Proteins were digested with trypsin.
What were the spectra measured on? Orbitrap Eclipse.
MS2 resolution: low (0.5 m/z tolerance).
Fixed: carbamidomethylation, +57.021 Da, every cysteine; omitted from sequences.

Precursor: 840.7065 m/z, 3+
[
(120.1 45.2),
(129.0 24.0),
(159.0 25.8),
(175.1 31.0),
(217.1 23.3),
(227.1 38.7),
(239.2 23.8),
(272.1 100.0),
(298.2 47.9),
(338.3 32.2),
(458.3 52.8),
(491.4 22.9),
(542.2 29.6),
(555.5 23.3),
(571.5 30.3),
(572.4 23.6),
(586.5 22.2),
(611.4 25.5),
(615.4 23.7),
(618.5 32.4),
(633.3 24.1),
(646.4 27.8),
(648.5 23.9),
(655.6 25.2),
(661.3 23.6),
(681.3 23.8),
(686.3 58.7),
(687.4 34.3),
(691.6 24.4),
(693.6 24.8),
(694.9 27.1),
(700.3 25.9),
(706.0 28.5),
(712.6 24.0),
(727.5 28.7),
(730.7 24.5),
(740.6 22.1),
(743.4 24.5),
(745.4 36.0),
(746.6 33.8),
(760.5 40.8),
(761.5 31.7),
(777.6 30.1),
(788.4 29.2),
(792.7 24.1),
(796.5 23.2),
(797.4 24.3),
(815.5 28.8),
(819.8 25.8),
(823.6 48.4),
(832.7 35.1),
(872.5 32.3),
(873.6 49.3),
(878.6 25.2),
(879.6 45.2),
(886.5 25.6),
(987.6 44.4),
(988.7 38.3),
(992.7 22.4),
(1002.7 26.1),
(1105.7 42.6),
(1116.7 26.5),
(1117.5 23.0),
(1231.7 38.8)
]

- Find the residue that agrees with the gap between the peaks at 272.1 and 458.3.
  Delta = 186.2; match: tryptophan (W) (residue mass 186.1).

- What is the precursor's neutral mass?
  Multiplying (m/z − 1.00728) by 3 gives a neutral mass of 2519.098 Da.

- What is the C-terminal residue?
  R (arginine).

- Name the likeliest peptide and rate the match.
  #1 DTPEASLLEGEFDEDGEDLWPR, probability 0.99

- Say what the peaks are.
  272.1 -> y2, 686.3 -> y5, 458.3 -> y3, 120.1 -> imm(F), 987.6 -> y8, 1231.7 -> y10, 687.4 -> y5 isotope, 872.5 -> y7, 175.1 -> y1, 571.5 -> y4, 815.5 -> y6, 1116.7 -> y9, 159.0 -> imm(W), 797.4 -> y6-H2O, 217.1 -> b2, 1117.5 -> y9 isotope

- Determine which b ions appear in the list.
  b2.

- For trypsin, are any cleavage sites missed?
  There are none.

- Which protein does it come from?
  Uncharacterized protein (TGME49_233890, S8GJS5), residues 493 to 514.

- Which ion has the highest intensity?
  m/z: 272.1 | Ion: y2 | Description: the last 2 residues (PR), charge 1+